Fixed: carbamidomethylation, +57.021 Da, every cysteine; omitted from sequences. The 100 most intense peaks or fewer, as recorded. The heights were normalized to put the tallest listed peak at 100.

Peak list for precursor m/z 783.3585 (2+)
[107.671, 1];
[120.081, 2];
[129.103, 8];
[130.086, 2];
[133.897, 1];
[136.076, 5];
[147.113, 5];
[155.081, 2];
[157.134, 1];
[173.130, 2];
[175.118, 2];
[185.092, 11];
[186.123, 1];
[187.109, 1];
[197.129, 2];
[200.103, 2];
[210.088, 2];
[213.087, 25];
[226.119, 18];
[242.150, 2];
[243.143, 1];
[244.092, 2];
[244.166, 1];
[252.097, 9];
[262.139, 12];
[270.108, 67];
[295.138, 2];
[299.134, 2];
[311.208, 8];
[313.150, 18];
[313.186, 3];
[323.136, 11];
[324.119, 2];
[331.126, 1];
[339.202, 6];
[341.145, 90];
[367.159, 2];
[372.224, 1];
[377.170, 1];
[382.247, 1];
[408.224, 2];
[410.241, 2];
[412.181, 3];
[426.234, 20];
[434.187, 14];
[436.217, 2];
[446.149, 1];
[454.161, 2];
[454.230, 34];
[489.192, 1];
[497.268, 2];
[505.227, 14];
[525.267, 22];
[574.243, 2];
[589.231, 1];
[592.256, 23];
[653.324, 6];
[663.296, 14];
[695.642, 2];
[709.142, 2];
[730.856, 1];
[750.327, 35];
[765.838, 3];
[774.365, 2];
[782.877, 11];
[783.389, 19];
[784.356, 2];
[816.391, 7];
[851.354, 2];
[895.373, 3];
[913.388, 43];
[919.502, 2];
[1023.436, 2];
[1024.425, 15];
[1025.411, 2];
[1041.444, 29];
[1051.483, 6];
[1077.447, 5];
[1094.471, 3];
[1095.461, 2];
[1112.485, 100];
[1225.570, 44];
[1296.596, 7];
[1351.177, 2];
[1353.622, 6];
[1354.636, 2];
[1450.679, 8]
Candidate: DPGAIAQYSASAGDDK
Estimated probability: 99%
Calculated mass: 1564.7005 Da | Intensity explained: 87% | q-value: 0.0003 | Protein's organism: Sordaria macrospora | Precursor neutral mass: 1564.702 Da
Peak assignments:
129.103 → y1-H2O
130.086 → y1-NH3
136.076 → Imm-Y
147.113 → y1
155.081 → internal PG
185.092 → a2
200.103 → internal AQ
213.087 → b2
226.119 → internal PGA
242.150 → internal GAI
244.092 → internal AGD
252.097 → b3-H2O
262.139 → y2
270.108 → b3
313.150 → a4
313.186 → internal IAQ
323.136 → b4-H2O
331.126 → internal SAGD
339.202 → internal PGAI
341.145 → b4
377.170 → y3
410.241 → internal PGAIA
426.234 → a5
434.187 → y4
436.217 → b5-H2O
454.230 → b5
497.268 → a6
505.227 → y5
525.267 → b6
574.243 → y6-H2O
592.256 → y6
653.324 → b7
663.296 → y7
750.327 → y8
816.391 → b8
895.373 → y9-H2O
913.388 → y9
1023.436 → y10-H2O
1024.425 → y10-NH3
1041.444 → y10
1094.471 → y11-H2O
1112.485 → y11
1225.570 → y12
1296.596 → y13
1353.622 → y14
1354.636 → y14 iso1
1450.679 → y15

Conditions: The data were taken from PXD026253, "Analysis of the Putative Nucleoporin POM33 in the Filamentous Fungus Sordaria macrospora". The sample under study is from Sordaria macrospora. The sample: material: mycelium; medium: biomalt maize medium (BMM), liquid; time: 3 days growth; extract: anti-TagRFP-T pulldown, in-gel tryptic digest. Proteins were cut into peptides with trypsin. Mass spectrometer: Q Exactive HF. Fragment m/z values are singly charged equivalents where a charge could be assigned, and as recorded otherwise.